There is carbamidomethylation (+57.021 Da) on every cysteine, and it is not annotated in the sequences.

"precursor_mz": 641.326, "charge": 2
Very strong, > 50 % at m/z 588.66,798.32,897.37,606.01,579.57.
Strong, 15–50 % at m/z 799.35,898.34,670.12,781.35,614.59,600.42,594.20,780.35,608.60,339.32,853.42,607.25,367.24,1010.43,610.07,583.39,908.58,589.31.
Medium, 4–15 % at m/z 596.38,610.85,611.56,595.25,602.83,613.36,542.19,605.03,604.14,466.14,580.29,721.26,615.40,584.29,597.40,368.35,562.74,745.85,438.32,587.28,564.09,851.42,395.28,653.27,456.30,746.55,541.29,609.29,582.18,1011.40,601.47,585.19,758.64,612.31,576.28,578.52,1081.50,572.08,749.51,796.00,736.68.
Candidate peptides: {"EAALVQQEEEK(+8.01)": 0.99}
Modified residues: a heavy SILAC label on K11; Elemental formula: C47[13C]6H88N12[15N]2O22; Monoisotopic mass: 1280.6340 Da; Species: Homo sapiens
Peak labels: 542.19 [y4+], 670.12 [y5+], 798.32 [y6+], 897.37 [y7+], 1010.43 [y8+], 1081.50 [y9+], 367.24 [b4-H2O+], 466.14 [b5-H2O+], 594.20 [b6-H2O+], 851.42 [b8-H2O+], 799.35 [y6+ 13C], 898.34 [y7+ 13C], 1011.40 [y8+ 13C]

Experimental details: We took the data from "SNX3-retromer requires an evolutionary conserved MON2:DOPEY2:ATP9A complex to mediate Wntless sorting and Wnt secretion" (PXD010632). The sample comes from Homo sapiens. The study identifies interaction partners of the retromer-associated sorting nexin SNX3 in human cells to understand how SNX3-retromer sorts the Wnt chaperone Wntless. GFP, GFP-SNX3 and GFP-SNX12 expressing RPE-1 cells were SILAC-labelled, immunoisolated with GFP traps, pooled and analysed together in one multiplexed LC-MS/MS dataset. Recorded for this sample: strain: RPE-1; material: cell lysate; extract: GFP nanotrap immunoprecipitation; silac channels: GFP (light), GFP-SNX3 (medium), GFP-SNX12 (heavy). The proteins underwent trypsin digestion. Mass spectrometer: LTQ Orbitrap Velos. Fragmentation method: CID. Fragment tolerance: 0.5 m/z.